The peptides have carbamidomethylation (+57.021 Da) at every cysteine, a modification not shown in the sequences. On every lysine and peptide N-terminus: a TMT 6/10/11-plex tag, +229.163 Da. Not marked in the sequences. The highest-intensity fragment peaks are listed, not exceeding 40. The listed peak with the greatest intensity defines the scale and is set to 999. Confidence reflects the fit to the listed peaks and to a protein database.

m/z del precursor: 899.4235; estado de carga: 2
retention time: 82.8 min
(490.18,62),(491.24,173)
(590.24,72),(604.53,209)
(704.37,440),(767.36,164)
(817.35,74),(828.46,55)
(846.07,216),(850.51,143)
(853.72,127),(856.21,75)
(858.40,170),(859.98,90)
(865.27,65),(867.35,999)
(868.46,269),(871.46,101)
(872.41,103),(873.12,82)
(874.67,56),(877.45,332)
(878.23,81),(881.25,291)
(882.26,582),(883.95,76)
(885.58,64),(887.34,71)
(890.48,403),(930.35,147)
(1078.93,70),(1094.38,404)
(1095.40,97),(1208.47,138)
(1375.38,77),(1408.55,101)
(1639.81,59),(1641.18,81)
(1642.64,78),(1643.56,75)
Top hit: CSLNPEW(ox)NETFR - 35%
Neutral mass: 1796.832 Da
Fragment annotation:
- 490.18: y7-H2O^2
- 590.24: b3
- 704.37: b4
- 890.48: parent-H2O^2
- 930.35: b6
- 1094.38: y8
- 1095.40: y8 isotope
- 1208.47: y9
- 1408.55: y11

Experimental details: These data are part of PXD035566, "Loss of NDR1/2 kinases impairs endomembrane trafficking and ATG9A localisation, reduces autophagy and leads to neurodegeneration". Organism: Mus musculus. The protease here was trypsin. Precursors were fragmented using CID; instrument: Orbitrap Eclipse. Expect fragment mass errors of up to 0.5 m/z.